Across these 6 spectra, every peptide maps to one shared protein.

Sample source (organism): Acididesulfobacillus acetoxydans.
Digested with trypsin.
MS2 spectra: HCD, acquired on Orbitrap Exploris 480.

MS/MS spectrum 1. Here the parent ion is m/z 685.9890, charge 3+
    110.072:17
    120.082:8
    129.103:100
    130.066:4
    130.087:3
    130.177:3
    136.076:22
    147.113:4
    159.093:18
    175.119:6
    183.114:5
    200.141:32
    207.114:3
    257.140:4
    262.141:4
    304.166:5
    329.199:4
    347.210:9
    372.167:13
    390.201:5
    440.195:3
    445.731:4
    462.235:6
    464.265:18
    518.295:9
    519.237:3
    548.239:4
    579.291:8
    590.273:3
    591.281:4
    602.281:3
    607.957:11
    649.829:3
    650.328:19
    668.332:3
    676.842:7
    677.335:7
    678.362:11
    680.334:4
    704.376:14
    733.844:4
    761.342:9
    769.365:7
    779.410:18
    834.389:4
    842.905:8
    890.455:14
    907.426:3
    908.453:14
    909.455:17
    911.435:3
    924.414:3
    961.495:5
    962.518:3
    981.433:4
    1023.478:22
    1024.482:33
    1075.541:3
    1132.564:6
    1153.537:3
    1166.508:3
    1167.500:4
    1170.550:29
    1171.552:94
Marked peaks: y1 at 147.113, y2 at 262.141, y3 at 390.201, y4 at 518.295, y5 at 704.376, y6 at 890.455, y6 2+ at 445.731, y7 at 961.495, y8 at 1075.541, y9 at 1132.564, y12 2+ at 733.844, y13 2+ at 769.365, y14 2+ at 842.905, y15 2+ at 911.435, y15 3+ at 607.957, b3 at 372.167, b4 at 519.237, b5 at 590.273, b7 at 761.342, b8 at 924.414, b9 at 981.433, b10 2+ at 548.239, b11 at 1166.508, y1-H2O at 129.103, y1-NH3 at 130.087, y14-NH3 2+ at 834.389, a2 at 207.114, immonium H at 110.072, immonium F at 120.082, immonium Y at 136.076, immonium W at 159.093
Best hit: YAHFAGNYGNAWWKQDK (confident, 99%)
Probably mixed in: AKFDETVDAAFR, charge 2, m/z 685.34; its peaks: y1 at 175.119, b2 at 200.141, b3 at 347.210, b4 at 462.235, y4 at 464.265, y5 at 579.291, b5 at 591.281, y6 at 678.362, y7 at 779.410, y8 at 908.453, y9 at 1023.478, y10 at 1170.550

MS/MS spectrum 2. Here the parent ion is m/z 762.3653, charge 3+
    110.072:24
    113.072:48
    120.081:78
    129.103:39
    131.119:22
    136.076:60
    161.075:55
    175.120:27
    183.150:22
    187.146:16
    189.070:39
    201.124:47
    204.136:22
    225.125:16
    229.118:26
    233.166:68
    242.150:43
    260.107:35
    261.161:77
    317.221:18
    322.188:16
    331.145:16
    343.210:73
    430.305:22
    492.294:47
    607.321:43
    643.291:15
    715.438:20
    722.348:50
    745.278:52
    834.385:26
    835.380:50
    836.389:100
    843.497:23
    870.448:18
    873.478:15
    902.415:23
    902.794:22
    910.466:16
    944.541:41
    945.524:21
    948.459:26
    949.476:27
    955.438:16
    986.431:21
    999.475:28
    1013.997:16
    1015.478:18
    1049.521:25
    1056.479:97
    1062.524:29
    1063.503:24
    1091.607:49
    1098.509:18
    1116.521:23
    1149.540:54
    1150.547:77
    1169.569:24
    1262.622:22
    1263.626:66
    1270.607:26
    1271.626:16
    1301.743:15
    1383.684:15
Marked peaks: y1 at 175.120, y2 at 322.188, y4 at 492.294, y5 at 607.321, y6 at 722.348, y7 at 836.389, y9 at 1056.479, y10 at 1169.569, y11 at 1270.607, y12 at 1383.684, b2 at 189.070, b3 at 260.107, b4 at 331.145, b10 at 1015.478, b11 at 1116.521, b11-H2O at 1098.509, a2 at 161.075, immonium H at 110.072, immonium F at 120.081, immonium Y at 136.076
Best hit: GMAAYAEHALTLGYNDDGIFR (confident, 99%)
Probably mixed in: LQPENSAMDPIFTQDAVILGK, charge 3, m/z 763.07; its peaks: y2 at 204.136, b2 at 242.150, y3 at 317.221, y4 at 430.305, y7 at 715.438, y8 at 843.497, y9 at 944.541, b9 at 986.431, y10 at 1091.607, y12 at 1301.743

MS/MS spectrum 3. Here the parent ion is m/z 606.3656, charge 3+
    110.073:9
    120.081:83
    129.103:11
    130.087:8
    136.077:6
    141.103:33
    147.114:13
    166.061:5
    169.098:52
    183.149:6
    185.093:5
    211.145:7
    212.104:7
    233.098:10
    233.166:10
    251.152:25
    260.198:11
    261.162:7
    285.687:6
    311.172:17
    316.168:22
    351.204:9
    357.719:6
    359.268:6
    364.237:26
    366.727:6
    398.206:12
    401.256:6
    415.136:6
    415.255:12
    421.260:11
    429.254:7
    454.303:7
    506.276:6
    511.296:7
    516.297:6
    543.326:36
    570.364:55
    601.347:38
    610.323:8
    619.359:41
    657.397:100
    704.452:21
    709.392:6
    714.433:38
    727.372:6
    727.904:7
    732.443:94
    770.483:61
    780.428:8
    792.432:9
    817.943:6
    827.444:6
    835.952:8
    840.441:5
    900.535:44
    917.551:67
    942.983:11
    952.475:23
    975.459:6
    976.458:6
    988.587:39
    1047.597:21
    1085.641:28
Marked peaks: y1 at 147.114, y2 at 260.198, y3 at 359.268, y5 at 570.364, y5 2+ at 285.687, y6 at 657.397, y7 at 770.483, y8 at 917.551, y9 at 988.587, y10 at 1085.641, y10 2+ at 543.326, b2 at 251.152, b3 at 364.237, b4 at 421.260, b6 at 619.359, b7 at 732.443, b7 2+ at 366.727, b8 2+ at 415.255, b9 at 900.535, b10 at 1047.597, y1-H2O at 129.103, y1-NH3 at 130.087, b6-H2O at 601.347, b7-H2O at 714.433, b7-H2O 2+ at 357.719, a7 at 704.452, int(PA-CO) at 141.103, int(PA) at 169.098, int(LP-CO) at 183.149, int(SP) at 185.093, int(LP) at 211.145, int(PN) at 212.104, int(FL-CO) at 233.166, int(FL) at 261.162, int(PNV) at 311.172, int(PAF) at 316.168, int(SPNV) at 398.206, int(LPAF) at 429.254, immonium H at 110.073, immonium F at 120.081
Best hit: IHLGPTLPAFLSPNVLK (confident, 99%)

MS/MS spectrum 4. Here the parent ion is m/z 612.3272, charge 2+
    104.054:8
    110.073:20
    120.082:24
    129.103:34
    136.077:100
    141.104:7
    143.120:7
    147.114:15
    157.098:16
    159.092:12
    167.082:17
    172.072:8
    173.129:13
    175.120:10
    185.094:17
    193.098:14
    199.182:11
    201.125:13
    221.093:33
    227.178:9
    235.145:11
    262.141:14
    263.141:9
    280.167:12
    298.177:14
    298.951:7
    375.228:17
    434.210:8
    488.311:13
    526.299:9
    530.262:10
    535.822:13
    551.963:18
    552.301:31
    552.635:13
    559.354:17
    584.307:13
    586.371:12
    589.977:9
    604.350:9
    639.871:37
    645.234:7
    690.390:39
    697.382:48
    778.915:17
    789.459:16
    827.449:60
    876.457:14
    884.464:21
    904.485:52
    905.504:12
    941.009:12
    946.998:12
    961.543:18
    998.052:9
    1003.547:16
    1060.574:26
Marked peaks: y1 at 147.114, y2 at 262.141, y3 at 375.228, y4 at 488.311, y5 at 559.354, y6 at 690.390, y7 at 789.459, y8 at 904.485, y9 at 1003.547, y10 at 1060.574, b2 at 221.093, y1-H2O at 129.103, a2 at 193.098, immonium M at 104.054, immonium Y at 136.077
Best hit: YGVDVMALLDK (confident, 99%)

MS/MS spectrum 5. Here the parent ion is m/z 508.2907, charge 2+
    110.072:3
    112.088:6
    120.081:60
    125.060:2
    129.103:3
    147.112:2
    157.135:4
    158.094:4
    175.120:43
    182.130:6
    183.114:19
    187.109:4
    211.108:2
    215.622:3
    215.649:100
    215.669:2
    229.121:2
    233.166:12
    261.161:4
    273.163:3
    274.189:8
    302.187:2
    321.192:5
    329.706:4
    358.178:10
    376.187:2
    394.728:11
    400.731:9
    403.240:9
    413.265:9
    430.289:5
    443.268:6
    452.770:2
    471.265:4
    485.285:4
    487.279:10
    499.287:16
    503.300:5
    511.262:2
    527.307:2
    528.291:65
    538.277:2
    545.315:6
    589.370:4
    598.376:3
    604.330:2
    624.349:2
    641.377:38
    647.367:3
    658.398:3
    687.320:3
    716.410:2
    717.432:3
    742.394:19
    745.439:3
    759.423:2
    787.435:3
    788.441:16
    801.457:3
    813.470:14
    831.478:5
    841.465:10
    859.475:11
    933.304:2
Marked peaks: y1 at 175.120, y2 at 274.189, y3 at 430.289, y4 at 545.315, y4 2+ at 273.163, y5 at 658.398, y5 2+ at 329.706, y6 2+ at 403.240, y7 2+ at 452.770, b2 at 211.108, b3 at 358.178, b4 at 471.265, b6 at 742.394, b7 at 841.465, y1-NH3 at 158.094, y3-NH3 at 413.265, y4-H2O at 527.307, y4-NH3 at 528.291, y5-NH3 at 641.377, y5-NH3 2+ at 321.192, y6-NH3 at 788.441, y6-NH3 2+ at 394.728, a2 at 183.114, a4 at 443.268, a7 at 813.470, precursor-H2O 2+ at 499.287, int(ID) at 229.121, int(FI-CO) at 233.166, int(FI) at 261.161, int(FID) at 376.187, immonium R-NH3 at 112.088, immonium F at 120.081
Best hit: [Gln->pyro-Glu]-QVFIDRVR (confident, 99%)

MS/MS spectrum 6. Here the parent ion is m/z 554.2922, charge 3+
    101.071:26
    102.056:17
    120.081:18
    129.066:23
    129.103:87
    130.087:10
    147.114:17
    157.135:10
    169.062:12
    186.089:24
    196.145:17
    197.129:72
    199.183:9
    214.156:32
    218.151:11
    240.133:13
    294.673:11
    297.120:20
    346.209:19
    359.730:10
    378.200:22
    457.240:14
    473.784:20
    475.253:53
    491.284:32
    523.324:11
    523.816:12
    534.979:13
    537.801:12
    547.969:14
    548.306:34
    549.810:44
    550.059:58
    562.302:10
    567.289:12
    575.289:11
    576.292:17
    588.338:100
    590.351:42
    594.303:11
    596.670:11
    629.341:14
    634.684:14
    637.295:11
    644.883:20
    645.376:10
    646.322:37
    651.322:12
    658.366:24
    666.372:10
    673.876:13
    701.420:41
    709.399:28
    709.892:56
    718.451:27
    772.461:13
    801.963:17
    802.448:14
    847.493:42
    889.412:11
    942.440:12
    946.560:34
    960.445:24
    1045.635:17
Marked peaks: y1 at 147.114, y2 at 218.151, y3 at 346.209, y4 at 475.253, y5 at 588.338, y5 2+ at 294.673, y6 at 701.420, y7 at 772.461, y12 2+ at 673.876, b8 at 889.412, b9 at 960.445, y1-H2O at 129.103, y1-NH3 at 130.087, y4-H2O at 457.240, b2-H2O at 169.062, b3-H2O at 297.120, b6-H2O at 637.295, b9-H2O at 942.440, a1 at 102.056, int(PKDFS) at 575.289, int(PKDFSA) at 646.322, immonium Q at 101.071, immonium F at 120.081
Best hit: EGQPKDFSAIIEQAK (confident, 99%)
Probably mixed in: QIANNAGKEGSVVVEKVLSSGK, charge 4, m/z 554.31; its peaks: y4 at 378.200, y5 at 491.284, y6 at 590.351, y7 at 718.451, y8 at 847.493, y9 at 946.560, y10 at 1045.635

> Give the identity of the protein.
Hydroxylamine reductase (hcp, A0A8S0W699).

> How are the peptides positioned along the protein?
QVFIDRVR (80-87), GMAAYAEHALTLGYNDDGIFR (155-175), YGVDVMALLDK (204-214), YAHFAGNYGNAWWKQDK (280-296), EGQPKDFSAIIEQAK (342-356), IHLGPTLPAFLSPNVLK (509-525).

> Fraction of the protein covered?
16% (89 of 549 residues).